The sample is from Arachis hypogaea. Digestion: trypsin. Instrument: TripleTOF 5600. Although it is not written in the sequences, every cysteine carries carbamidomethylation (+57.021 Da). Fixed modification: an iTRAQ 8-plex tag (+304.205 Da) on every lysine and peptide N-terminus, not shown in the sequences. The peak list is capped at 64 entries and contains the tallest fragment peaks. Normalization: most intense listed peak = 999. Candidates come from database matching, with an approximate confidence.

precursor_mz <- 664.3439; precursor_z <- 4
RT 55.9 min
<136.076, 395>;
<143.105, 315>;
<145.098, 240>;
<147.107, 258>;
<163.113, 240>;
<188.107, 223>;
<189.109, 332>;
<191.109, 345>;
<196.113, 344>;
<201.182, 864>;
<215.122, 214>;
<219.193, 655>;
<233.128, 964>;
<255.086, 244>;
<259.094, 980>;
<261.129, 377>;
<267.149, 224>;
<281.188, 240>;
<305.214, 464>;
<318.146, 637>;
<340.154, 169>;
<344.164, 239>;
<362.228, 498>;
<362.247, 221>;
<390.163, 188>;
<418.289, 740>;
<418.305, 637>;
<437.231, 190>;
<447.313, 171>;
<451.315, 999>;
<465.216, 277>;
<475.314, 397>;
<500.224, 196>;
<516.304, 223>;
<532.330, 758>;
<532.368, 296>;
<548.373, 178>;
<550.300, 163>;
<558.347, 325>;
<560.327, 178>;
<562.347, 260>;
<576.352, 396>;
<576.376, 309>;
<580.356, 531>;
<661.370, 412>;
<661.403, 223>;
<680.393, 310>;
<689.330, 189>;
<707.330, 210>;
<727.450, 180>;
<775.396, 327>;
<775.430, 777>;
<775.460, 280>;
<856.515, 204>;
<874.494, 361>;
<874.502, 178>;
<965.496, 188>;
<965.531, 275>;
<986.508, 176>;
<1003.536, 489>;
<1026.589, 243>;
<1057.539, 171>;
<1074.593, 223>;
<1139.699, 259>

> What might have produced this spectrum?
INENVEAPYGFLEFFEK
Match probability: 99%
Competing matches: none

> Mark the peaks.
m/z 451.315: y1
m/z 580.356: y2
m/z 418.289: b1
m/z 532.330: b2
m/z 661.370: b3
m/z 775.430: b4
m/z 874.494: b5
m/z 1003.536: b6
m/z 1074.593: b7
m/z 562.347: y2-H2O
m/z 550.300: y6-NH3++
m/z 986.508: b6-NH3
m/z 1057.539: b7-NH3
m/z 136.076: Imm-Y